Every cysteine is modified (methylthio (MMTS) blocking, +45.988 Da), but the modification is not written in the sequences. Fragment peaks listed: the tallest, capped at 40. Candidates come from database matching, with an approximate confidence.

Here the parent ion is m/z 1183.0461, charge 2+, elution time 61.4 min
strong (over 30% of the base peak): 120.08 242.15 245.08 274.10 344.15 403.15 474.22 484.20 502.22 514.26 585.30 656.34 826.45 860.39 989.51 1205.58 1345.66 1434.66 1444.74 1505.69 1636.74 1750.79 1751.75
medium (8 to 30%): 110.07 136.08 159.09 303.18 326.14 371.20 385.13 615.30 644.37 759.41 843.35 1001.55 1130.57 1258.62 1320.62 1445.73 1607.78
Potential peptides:
  SADEVINMANDSEYGLAAGIHTS (confidence 0.90)
Matched intensity: 71% | Cleavages seen: 15 of 22 | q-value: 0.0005 | Taxon: Saccharomyces cerevisiae | Specificity: one end was not made by the enzyme | Residues the ladder does not order: S1-D3, S12-E13, G15-L16, G19-I20, H21-S23
Annotation: {"immonium H": 110.07, "immonium Y": 136.08, "int. GLA": 242.15, "int. DE": 245.08, "b3": 274.10, "y3-H2O": 326.14, "y3": 344.15, "b4-H2O": 385.13, "b4": 403.15, "a5": 474.22, "b5-H2O": 484.20, "b5": 502.22, "y5": 514.26, "y6": 585.30, "b6": 615.30, "y7": 656.34, "y9": 826.45, "b8": 860.39, "y10": 989.51, "y12": 1205.58, "y13": 1320.62, "y14": 1434.66, "y15": 1505.69, "y16": 1636.74, "y17": 1750.79}

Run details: Biological source: Saccharomyces cerevisiae. The sample: material: mitochondria; method: Orbitrap Exploris 480, DDA positive mode. Cleaved with trypsin.